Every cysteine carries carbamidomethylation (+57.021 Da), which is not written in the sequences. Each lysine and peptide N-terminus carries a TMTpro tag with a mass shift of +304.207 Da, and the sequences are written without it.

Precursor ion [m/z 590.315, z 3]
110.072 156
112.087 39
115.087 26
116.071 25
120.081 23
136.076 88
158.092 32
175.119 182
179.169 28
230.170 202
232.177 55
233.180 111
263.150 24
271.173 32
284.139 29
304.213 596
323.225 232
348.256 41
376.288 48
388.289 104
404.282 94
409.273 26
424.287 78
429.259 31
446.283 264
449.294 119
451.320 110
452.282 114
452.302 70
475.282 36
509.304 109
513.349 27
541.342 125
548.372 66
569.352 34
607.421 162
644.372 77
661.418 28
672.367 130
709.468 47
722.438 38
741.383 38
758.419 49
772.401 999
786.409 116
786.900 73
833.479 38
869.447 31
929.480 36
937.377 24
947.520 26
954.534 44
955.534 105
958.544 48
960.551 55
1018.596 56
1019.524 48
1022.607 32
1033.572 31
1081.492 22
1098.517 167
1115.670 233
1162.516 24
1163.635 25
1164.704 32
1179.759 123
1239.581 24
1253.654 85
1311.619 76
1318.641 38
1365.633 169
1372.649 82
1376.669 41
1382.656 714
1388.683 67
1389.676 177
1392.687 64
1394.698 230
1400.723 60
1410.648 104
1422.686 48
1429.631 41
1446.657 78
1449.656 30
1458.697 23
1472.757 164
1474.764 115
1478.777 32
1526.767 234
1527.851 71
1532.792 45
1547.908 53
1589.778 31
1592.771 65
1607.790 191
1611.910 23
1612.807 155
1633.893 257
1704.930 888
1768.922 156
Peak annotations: {"175.119": "y1+", "607.421": "y2+", "304.213": "y2++", "452.282": "b1+", "509.304": "b2+", "672.367": "b3+", "786.409": "b4+", "1162.516": "b7+", "158.092": "y1-NH3+", "1033.572": "y6-CH4SO+", "1253.654": "y8-CH4SO+", "869.447": "b5-CH4SO+", "1098.517": "b7-CH4SO+", "424.287": "a1+", "644.372": "a3+", "758.419": "a4+", "1768.922": "p+", "112.087": "immonium R-NH3", "120.081": "immonium F", "136.076": "immonium Y"}
Candidates, best first:
- FGYNM[Oxidation]NDKR (secure)
Mods: oxidation on M5
Share of listed intensity explained: 21%
Bond coverage: 6 of 8
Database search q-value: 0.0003
Species: Python bivittatus
Measured neutral mass: 1767.923 Da

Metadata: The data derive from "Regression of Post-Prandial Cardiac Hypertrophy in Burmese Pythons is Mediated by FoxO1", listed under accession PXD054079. The sample comes from Python bivittatus. Proteolytic enzyme: trypsin. The measurements were made on Q Exactive HF-X. Note that fragments of known charge are reported as if singly charged.